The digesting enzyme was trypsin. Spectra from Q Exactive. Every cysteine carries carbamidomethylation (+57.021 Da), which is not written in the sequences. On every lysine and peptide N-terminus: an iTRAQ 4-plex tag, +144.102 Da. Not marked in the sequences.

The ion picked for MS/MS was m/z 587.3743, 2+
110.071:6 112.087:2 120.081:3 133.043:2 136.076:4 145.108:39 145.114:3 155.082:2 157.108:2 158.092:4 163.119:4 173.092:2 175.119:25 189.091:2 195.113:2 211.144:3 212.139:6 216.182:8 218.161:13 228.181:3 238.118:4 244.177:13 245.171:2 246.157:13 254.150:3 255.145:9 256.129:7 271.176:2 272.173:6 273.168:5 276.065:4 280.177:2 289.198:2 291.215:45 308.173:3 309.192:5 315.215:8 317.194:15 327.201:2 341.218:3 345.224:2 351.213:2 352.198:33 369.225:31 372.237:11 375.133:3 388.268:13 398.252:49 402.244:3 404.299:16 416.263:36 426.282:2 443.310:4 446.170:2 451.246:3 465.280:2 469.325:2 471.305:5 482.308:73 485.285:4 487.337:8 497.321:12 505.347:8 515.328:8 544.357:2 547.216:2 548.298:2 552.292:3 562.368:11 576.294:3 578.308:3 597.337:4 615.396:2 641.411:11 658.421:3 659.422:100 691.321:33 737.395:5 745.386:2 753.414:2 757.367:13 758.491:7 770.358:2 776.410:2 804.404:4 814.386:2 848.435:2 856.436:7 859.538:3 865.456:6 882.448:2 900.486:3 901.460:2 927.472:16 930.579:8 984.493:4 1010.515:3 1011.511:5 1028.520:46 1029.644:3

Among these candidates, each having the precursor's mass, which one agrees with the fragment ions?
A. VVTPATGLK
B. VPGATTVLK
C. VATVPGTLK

VATVPGTLK, choice C. Matching b and y ions: 6 for A, 5 for B and 12 for C.

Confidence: 99%
Marked peaks: 145.108 intact tag; 216.182 a(1); 238.118 internal-PGT-H2O; 244.177 b(1); 254.150 internal-VPG; 256.129 internal-PGT; 291.215 y(1); 315.215 b(2); 388.268 a(3); 398.252 b(3)-H2O; 404.299 y(2); 416.263 b(3); 487.337 y(3)-H2O; 497.321 b(4)-H2O; 505.347 y(3); 515.328 b(4); 544.357 y(4)-H2O; 562.368 y(4); 641.411 y(5)-H2O; 659.422 y(5); 758.491 y(6); 859.538 y(7); 930.579 y(8)